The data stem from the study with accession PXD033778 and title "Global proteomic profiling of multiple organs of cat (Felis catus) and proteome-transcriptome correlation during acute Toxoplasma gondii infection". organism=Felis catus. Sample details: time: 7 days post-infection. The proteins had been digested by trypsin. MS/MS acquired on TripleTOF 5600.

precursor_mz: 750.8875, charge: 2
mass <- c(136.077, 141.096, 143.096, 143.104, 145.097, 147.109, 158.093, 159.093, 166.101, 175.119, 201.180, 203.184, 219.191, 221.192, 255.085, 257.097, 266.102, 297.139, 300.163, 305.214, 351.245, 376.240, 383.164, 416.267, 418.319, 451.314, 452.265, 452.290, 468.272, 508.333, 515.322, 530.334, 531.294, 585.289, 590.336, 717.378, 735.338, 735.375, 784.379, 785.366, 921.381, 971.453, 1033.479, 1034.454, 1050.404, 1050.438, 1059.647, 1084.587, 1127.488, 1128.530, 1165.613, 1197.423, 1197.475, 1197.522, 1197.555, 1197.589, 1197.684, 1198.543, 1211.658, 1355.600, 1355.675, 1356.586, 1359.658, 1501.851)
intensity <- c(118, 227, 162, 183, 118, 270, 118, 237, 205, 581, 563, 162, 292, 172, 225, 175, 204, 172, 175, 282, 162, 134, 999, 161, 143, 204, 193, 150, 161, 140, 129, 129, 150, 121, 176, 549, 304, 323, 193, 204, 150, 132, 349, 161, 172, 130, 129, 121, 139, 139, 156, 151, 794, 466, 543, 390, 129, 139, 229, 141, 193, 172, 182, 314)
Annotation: 136.077 Y immonium, 158.093 y1-NH3, 159.093 W immonium, 175.119 y1, 468.272 b1, 531.294 y4, 717.378 y5, 784.379 b4, 1033.479 y8
Match: (+304.21)-YSNDWWIGR
Confidence: very likely
Modified residues: an iTRAQ 8-plex tag on the N-terminus
Precursor error: +9.3 ppm
Intensity explained: 16%
Order not fixed by the main ion series: S2-D4, W6-G8